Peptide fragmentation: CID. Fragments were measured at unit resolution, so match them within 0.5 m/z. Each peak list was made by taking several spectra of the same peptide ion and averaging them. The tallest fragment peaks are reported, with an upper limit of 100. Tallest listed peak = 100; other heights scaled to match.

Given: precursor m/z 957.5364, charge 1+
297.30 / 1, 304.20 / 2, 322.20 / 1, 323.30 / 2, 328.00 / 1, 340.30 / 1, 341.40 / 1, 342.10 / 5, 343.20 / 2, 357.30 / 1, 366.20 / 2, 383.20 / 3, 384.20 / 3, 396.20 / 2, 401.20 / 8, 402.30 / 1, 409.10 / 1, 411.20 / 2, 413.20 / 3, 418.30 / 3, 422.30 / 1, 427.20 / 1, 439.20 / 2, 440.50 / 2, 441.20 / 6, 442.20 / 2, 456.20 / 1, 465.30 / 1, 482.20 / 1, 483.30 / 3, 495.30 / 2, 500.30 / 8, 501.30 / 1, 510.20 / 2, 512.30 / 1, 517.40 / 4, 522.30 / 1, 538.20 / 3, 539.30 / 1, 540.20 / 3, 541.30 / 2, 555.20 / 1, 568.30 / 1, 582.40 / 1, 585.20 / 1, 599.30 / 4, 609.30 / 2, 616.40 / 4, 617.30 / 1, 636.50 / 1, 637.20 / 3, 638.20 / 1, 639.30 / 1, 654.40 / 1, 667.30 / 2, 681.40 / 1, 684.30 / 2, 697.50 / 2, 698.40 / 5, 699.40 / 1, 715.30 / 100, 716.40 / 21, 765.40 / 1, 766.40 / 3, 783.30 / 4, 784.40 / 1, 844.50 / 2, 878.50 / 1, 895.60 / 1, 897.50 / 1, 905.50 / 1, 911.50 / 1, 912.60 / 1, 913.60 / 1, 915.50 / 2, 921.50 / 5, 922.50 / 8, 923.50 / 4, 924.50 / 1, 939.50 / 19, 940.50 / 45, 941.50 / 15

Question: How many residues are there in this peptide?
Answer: Residues: 8.

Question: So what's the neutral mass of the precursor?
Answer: That works out to 956.529 Da: (m/z − 1.00728) × 1.

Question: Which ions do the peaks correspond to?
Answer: y_6 715.30, y_4-17 500.30, precursor-18 939.50, precursor-17 940.50, y_4-17 M+1 501.30, y_6 M+1 716.40

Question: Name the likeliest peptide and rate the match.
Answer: LEVVVNER
ID confidence: 0.99

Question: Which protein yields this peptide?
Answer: DNA-binding protein H-NS (hns, P0ACF8), residues 33 to 40.

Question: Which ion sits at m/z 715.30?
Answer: What appears at m/z 715.30 is y_6, namely the last 6 residues (VVVNER), charge 1+.